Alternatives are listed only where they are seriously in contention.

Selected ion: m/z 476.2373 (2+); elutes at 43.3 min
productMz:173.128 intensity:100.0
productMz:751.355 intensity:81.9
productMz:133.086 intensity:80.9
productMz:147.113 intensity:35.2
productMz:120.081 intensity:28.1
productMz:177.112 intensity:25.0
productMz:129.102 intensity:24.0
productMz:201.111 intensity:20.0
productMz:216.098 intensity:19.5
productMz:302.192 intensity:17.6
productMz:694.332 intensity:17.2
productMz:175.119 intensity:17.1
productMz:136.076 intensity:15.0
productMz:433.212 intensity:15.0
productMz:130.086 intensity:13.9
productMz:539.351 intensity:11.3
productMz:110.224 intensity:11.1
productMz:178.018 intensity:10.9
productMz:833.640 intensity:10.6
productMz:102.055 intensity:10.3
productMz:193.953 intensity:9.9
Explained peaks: none
Top candidate: no confident match

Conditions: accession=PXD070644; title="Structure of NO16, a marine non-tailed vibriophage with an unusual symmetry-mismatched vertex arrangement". Species listed for the study: Vibrio anguillarum and Elsinorevirus NO16. Recorded for this sample: strain: NO16; material: purified virions; extract: S-Trap trypsin digestion; genome: MH730557. The sample was digested using trypsin. Acquisition: HCD on Orbitrap Exploris 240.